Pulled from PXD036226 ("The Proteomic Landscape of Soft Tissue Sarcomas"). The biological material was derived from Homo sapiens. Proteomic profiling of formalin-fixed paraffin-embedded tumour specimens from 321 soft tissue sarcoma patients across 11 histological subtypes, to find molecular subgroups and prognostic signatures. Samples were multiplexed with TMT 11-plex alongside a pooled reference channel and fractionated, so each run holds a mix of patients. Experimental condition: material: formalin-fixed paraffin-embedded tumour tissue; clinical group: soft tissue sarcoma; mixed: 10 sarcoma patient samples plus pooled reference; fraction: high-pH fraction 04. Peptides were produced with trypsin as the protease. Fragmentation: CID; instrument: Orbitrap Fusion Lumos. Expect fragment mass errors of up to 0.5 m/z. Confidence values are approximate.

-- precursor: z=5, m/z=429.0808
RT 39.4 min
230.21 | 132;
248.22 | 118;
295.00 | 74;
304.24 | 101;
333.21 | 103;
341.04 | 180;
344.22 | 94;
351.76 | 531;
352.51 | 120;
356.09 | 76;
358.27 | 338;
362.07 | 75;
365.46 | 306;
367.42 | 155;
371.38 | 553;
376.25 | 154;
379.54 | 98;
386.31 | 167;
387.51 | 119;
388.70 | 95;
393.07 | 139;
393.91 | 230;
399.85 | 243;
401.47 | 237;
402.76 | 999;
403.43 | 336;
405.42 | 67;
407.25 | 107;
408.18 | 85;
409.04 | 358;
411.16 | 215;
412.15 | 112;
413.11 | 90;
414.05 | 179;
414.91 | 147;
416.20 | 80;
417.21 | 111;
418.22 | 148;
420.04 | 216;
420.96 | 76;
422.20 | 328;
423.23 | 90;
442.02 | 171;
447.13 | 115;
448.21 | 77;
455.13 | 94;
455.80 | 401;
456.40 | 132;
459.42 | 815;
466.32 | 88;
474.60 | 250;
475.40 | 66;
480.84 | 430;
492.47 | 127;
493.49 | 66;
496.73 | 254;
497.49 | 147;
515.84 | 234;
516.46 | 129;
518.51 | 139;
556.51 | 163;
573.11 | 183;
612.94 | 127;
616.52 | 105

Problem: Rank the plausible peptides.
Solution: (+229.16)-K(+229.16)DAHSNLLAK(+229.16)K(+229.16)
Confidence: 99%

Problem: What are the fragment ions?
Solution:
  351.76 b2++
  358.27 y1-H2O
  371.38 b6+++
  376.25 y1
  409.04 b7+++
  455.80 b4++
  459.42 y4++
  480.84 y9+++
  515.84 y5++
  556.51 b6++
  573.11 y6++
  612.94 b7++
  616.52 y7++